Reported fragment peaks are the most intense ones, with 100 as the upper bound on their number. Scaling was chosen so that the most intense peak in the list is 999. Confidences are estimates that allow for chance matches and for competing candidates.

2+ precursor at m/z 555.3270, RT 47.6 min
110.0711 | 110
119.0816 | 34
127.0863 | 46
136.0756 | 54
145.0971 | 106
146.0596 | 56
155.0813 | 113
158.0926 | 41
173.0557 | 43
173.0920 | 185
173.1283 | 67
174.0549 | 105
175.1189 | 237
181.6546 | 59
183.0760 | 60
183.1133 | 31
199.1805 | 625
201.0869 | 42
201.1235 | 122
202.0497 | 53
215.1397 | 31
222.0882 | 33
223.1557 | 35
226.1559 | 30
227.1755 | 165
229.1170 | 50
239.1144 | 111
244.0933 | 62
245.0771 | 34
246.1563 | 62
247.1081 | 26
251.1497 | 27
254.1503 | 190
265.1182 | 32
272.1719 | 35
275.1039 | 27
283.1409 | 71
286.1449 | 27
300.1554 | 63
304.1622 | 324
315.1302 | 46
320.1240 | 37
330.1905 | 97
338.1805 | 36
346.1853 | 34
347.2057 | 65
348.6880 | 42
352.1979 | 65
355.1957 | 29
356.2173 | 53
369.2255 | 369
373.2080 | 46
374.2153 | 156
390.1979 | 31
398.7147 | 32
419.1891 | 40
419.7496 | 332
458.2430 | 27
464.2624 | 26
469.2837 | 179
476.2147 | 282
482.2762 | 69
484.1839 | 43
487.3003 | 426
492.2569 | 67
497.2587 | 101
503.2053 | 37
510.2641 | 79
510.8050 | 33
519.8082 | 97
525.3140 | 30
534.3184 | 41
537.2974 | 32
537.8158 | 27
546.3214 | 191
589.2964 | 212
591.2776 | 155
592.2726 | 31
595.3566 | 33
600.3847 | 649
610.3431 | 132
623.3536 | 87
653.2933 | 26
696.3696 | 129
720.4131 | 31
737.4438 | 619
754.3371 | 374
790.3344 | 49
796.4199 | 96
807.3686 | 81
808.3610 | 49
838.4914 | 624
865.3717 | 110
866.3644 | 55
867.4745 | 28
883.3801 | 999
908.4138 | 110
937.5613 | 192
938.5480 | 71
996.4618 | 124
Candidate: ATVTHLIQAR
Posterior probability: 99%
Competing matches: nothing close
Chemical formula: C48H84N16O14
Precursor error: +3.7 ppm
Source protein: Gamma-glutamyl phosphate reductase (proA, P9WHV1)
Residues whose order the peaks leave open: none
Ions assigned:
600.3847	y5
838.4914	y7
737.4438	y6
487.3003	y4
369.2255	y6(2+)
419.7496	y7(2+)
175.1189	y1
937.5613	y8
546.3214	p-18(2+)
254.1503	b3-18
173.0920	b2
469.2837	y8(2+)
374.2153	y3
201.1235	int. TV
155.0813	b2-18
239.1144	int. TH
110.0711	Imm-H
145.0971	a2
519.8082	y9(2+)
623.3536	b6
510.2641	b5
482.2762	a5
173.1283	int. TV-28
492.2569	b5-18
352.1979	int. THL
246.1563	y2
373.2080	b4
158.0926	y1-17
338.1805	int. VTH
223.1557	int. HL-28
510.8050	y9-18(2+)
595.3566	a6
720.4131	y6-17
183.1133	int. TV-18
355.1957	b4-18
251.1497	int. HL
Likely interfering peptide: LIEYDETAR/2 at m/z 555.28, with b2 227.1755, y3 347.2057, b3 356.2173, y5 591.2776, y6 754.3371, y7 883.3801, y8 996.4618

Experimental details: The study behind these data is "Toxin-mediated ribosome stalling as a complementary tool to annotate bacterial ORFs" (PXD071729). organism=Mycobacterium tuberculosis H37Rv. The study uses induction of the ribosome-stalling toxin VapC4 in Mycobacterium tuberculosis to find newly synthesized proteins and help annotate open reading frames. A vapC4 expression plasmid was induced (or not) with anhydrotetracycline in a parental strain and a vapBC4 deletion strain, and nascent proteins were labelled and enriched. Digestion protease: trypsin. The spectra were recorded on Orbitrap Eclipse.